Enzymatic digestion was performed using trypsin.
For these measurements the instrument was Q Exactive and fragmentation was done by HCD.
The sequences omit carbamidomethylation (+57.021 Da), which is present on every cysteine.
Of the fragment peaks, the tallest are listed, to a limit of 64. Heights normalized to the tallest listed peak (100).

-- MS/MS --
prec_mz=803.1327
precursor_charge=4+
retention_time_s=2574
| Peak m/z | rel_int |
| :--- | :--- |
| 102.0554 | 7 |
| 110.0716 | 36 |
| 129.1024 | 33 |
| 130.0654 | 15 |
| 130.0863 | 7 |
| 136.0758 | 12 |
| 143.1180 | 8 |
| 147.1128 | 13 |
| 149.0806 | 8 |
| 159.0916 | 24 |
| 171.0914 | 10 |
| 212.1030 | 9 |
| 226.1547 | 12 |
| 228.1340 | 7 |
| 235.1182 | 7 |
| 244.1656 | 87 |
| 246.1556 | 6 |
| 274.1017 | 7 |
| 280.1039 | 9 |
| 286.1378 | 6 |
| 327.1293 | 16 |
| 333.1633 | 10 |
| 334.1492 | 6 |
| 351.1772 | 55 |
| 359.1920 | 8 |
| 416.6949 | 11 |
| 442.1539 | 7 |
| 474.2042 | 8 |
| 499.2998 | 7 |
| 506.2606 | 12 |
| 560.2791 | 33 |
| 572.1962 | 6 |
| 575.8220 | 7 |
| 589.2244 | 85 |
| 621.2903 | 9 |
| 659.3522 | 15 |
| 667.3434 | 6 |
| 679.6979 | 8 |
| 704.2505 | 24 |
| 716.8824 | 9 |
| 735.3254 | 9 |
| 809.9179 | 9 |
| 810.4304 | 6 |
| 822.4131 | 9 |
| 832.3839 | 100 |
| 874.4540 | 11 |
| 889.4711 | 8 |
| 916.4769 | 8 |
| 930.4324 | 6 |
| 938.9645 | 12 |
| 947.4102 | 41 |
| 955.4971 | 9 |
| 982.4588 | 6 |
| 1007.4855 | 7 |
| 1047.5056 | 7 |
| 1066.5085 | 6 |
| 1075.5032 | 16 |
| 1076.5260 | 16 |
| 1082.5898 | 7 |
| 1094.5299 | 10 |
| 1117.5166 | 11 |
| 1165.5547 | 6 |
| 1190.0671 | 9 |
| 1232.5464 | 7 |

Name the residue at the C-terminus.
K = lysine.

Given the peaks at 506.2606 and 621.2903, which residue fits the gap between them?
The difference is 115.0297, which corresponds to aspartate (D), residue mass 115.0269.

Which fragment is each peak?
147.1128 y1 +K
244.1656 y2 +P
359.1920 y3 +D
506.2606 y4 +F
621.2903 y5 +D
735.3254 y6 +N
832.3839 y7 +P
416.6949 y7(2+)
947.4102 y8 +D
474.2042 y8(2+)
1117.5166 y10 +GL
1232.5464 y11 +D
351.1772 b3 +VNH
667.3434 b12(2+)
716.8824 b13(2+) +V
809.9179 b14(2+) +W
938.9645 b16(2+) +EE
1075.5032 b19(2+) +TDG
129.1024 y1-H2O
130.0863 y1-NH3
226.1547 y2-H2O
171.0914 y3-H2O(2+)
333.1633 b3-H2O
334.1492 b3-NH3
1066.5085 b19-H2O(2+)
212.1030 internal PN
235.1182 internal HP
274.1017 internal TDG
286.1378 internal DGL
327.1293 internal DPN
442.1539 internal DPND
589.2244 internal PNDFD
102.0554 immonium E
110.0716 immonium H
159.0916 immonium W

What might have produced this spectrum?
* VNHPGSKDQLKEVWEETDGLDPNDFDPK (secure)

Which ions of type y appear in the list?
y1, y2, y3, y4, y5, y6, y7, y8, y10 and y11.